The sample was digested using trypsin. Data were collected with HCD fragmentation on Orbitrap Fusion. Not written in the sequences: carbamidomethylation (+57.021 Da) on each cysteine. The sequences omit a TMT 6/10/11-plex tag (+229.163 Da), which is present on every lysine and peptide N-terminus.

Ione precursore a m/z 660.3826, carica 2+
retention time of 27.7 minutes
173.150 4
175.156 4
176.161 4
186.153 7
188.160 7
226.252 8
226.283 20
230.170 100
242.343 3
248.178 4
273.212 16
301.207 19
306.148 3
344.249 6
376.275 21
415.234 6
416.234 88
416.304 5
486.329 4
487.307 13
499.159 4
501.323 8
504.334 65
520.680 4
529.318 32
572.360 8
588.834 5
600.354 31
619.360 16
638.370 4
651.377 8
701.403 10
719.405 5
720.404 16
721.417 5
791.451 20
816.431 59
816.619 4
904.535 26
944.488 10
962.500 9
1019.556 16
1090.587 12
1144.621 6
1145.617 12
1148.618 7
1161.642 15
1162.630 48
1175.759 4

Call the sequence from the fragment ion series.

The precursor's neutral mass is 1318.751 Da, given m/z 660.3826 and charge 2+.

y series, read from the C-terminus, starting from water plus a proton (19.018):
y1 376.275: +357.257 = K(+229.16)
y2 504.334: +128.059 = Q
y3 619.360: +115.026 = D
y4 720.404: +101.044 = T
y5 791.451: +71.047 = A
y6 904.535: +113.084 = L/I
y7 1019.556: +115.021 = D
Delta mass, final y ion to intact peptide (MH+): 300.20 = A with the terminal +229.16

Take a proton (1.007) as the start and read the b series from the N-terminus:
b1 301.207: +300.200 = A with the terminal +229.16
b2 416.234: +115.027 = D
b3 529.318: +113.084 = L/I
b4 600.354: +71.036 = A
b5 701.403: +101.049 = T
b6 816.431: +115.028 = D
b7 944.488: +128.057 = Q
The last b ion falls 357.26 short of MH+ minus water, which corresponds to K(+229.16)

With a calculated mass of 1318.750 Da, ADLATDQK is the matched peptide. Caveat: nothing in these steps tells L from I.

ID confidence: confident
Peak identities: 376.275: y1, 504.334: y2, 619.360: y3, 720.404: y4, 791.451: y5, 904.535: y6, 1019.556: y7, 301.207: b1, 416.234: b2, 529.318: b3, 600.354: b4, 701.403: b5, 816.431: b6, 944.488: b7, 487.307: y2-NH3, 273.212: a1, 501.323: a3, 572.360: a4, 651.377: precursor-H2O^2, 230.170: whole tag